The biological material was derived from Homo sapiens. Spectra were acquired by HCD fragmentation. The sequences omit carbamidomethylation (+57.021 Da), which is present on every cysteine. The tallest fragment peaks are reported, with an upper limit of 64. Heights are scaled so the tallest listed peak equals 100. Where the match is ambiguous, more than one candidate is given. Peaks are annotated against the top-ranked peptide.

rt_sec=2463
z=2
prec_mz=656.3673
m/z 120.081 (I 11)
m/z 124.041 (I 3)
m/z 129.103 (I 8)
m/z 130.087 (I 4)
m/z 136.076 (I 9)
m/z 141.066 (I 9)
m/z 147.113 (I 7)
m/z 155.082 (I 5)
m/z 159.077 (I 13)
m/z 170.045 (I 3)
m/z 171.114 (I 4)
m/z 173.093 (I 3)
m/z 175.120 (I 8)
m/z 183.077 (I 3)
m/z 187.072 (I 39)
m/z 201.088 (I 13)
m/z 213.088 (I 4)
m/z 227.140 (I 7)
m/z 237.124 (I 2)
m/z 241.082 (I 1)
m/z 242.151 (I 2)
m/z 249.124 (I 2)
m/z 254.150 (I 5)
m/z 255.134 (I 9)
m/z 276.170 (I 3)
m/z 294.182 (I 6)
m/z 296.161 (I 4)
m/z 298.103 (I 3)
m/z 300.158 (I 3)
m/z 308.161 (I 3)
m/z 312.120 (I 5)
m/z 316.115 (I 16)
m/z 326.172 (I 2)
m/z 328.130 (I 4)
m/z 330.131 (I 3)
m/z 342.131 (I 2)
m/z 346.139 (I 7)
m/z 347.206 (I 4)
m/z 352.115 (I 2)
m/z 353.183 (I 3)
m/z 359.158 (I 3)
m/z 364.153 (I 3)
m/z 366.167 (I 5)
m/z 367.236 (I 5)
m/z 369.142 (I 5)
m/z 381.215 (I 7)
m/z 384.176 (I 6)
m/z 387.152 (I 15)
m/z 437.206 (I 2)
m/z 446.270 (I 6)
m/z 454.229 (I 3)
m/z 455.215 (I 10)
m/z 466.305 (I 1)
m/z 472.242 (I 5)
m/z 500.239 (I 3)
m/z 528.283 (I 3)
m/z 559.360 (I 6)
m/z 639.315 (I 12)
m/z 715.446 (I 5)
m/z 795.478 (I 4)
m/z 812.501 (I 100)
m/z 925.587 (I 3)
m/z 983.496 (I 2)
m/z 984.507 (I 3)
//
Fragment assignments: 175.12 = y1 +R; 347.21 = y3 +TA; 446.27 = y4 +V; 559.36 = y5 +L; 715.45 = y7 +GV; 812.50 = y8 +P; 925.59 = y9 +L; 187.07 = b2 +GE; 316.12 = b3 +E; 387.15 = b4 +A; 500.24 = b5 +L; 795.48 = y8-NH3; 298.10 = b3-H2O; 369.14 = b4-H2O; 159.08 = a2; 359.16 = a4; 472.24 = a5; 155.08 = PG internal; 173.09 = TA internal; 183.08 = EA-H2O internal; 201.09 = EA internal; 254.15 = PGV internal; 312.12 = EEA-H2O internal; 330.13 = EEA internal; 367.24 = LPGV internal; 466.31 = PGVLV internal
Putative IDs: {"GEEALPGVLVTAR": 0.99}
Mods: none
Elemental formula: C57H98N16O19
Theoretical neutral mass: 1310.7194 Da
Precursor error: +0.5 ppm
Bond coverage: 9 of 12
Measured neutral mass: 1310.720 Da